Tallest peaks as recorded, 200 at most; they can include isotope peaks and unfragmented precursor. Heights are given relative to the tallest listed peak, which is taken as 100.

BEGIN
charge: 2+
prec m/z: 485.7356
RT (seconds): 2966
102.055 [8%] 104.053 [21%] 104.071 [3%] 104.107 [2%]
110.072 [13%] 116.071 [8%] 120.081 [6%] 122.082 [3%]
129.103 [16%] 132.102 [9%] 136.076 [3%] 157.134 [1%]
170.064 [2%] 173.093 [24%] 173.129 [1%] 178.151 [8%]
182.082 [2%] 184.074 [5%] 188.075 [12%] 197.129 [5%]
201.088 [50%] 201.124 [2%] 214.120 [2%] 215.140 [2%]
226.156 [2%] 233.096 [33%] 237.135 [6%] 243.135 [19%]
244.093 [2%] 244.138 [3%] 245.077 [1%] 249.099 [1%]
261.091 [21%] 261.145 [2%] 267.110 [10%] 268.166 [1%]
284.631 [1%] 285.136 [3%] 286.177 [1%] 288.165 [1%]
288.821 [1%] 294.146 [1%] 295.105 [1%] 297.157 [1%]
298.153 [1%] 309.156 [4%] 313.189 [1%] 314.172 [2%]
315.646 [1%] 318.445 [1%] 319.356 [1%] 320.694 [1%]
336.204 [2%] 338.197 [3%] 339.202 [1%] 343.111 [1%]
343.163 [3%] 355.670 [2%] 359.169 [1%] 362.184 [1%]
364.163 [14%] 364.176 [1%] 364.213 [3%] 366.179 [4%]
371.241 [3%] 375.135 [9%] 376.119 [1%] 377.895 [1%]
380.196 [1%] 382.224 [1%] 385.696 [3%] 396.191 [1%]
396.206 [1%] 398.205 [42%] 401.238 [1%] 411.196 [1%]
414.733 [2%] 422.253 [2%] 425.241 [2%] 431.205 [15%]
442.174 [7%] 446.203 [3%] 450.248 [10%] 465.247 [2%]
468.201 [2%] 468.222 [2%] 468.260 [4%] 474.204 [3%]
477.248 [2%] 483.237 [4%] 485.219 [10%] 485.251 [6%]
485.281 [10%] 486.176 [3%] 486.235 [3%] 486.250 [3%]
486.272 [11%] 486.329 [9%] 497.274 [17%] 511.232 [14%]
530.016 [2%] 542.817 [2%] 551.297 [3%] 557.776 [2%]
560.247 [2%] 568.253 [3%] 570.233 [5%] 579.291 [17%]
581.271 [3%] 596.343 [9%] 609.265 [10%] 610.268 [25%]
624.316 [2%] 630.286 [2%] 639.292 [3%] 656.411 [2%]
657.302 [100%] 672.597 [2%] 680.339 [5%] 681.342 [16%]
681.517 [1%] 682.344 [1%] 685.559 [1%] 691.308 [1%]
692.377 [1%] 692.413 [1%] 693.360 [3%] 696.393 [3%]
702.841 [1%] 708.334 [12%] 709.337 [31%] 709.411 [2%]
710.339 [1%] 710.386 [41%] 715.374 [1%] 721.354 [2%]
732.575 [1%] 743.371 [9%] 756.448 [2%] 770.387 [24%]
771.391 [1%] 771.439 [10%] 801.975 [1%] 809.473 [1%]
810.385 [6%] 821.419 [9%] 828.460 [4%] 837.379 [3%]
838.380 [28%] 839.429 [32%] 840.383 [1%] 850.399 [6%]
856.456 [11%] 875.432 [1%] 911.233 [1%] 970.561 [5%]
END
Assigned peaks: 398.205 (y3+), 710.386 (y6+), 233.096 (a2+), 839.429 (y7+), 104.053 (Imm-M), 261.091 (b2+), 243.135 (y2-H2O+), 497.274 (y4+), 110.072 (Imm-H), 450.248 (internal-NVVH), 132.102 (y1+), 375.135 (b3+), 821.419 (y7-H2O+), 596.343 (y5+), 102.055 (Imm-E), 366.179 (internal-VHE), 693.360 (y6-NH3+), 244.138 (y2-H2O+ 13C), 343.163 (internal-ENV), 474.204 (b4+), 355.670 (b6++), 465.247 (internal-VVHE), 336.204 (internal-VVH), 261.145 (y2+), 692.377 (y6-H2O+), 313.189 (internal-NVV), 380.196 (y3-H2O+)
Top candidate: MENVVHEL - secure, 99%
Theoretical neutral mass: 969.4590 Da | Protein match: CD109 antigen (CD109, Q6YHK3) | Neutral mass: 969.457 Da | Residues the ladder does not order: none

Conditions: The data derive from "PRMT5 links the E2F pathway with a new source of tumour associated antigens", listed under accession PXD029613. Origin (species): Homo sapiens. HLA class I complexes immunoprecipitated with W6/32 antibody, eluted with acetic acid, peptides separated on ProSwift RP-1S into two pooled fractions (even/odd), label-free, Orbitrap Fusion Lumos. A protease was not used on the sample before the peptides were measured. Instrument of acquisition: Orbitrap Fusion Lumos.